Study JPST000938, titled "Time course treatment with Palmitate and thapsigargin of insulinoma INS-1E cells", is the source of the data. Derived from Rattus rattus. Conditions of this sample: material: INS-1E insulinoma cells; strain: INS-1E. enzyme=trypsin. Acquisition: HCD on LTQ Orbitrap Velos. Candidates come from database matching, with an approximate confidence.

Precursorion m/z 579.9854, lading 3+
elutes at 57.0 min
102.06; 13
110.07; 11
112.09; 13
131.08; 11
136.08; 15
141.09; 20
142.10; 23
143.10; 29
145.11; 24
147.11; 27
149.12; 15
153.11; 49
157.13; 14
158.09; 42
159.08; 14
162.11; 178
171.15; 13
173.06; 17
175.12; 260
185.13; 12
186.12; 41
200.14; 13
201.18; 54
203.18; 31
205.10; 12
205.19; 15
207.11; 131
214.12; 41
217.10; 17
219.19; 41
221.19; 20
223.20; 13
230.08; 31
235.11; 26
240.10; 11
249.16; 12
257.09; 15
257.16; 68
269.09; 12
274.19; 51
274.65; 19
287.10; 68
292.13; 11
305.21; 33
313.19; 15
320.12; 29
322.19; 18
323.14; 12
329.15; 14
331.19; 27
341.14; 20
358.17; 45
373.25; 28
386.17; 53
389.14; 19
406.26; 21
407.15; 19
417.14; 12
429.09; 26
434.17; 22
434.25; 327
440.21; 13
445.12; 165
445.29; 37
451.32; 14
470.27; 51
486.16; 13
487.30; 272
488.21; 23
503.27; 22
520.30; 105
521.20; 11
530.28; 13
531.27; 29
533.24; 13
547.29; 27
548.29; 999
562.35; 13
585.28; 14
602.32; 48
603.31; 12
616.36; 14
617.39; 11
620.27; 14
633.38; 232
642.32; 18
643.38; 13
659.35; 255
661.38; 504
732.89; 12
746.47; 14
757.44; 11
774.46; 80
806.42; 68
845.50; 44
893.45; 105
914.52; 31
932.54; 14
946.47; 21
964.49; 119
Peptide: [iTRAQ8plex]-ENLLASFGDNVVR
Match confidence: 99%
Chemical formula: C69[13C]7H124N21[15N]O24; Calculated mass: 1736.9364 Da; Bond coverage: 12 of 12; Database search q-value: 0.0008; Neutral mass: 1736.934 Da; Order not shown by the fragments: none
Matched peaks: 175.12 is y1, 274.19 is y2, 373.25 is y3, 487.30 is y4, 602.32 is y5, 659.35 is y6, 806.42 is y7, 893.45 is y8, 964.49 is y9, 434.25 is b1, 548.29 is b2, 661.38 is b3, 774.46 is b4, 845.50 is b5, 932.54 is b6, 158.09 is y1-17, 257.16 is y2-17, 470.27 is y4-17, 642.32 is y6-17, 946.47 is y9-18, 530.28 is b2-18, 531.27 is b2-17, 757.44 is b4-17, 914.52 is b6-18, 406.26 is a1, 520.30 is a2, 633.38 is a3, 746.47 is a4, 131.08 is int(AS-28), 157.13 is int(LA-28), 159.08 is int(AS), 173.06 is int(GD), 185.13 is int(LA), 186.12 is int(NV-28), 205.10 is int(FG), 207.11 is int(SF-28), 214.12 is int(NV), 217.10 is int(SF-18), 230.08 is int(DN), 235.11 is int(SF), 287.10 is int(GDN), 292.13 is int(SFG), 313.19 is int(NVV), 320.12 is int(FGD), 329.15 is int(DNV), 386.17 is int(GDNV), 407.15 is int(SFGD), 434.17 is int(FGDN), 102.06 is E immonium, 112.09 is R-17 immonium, 305.21 is cleaved tag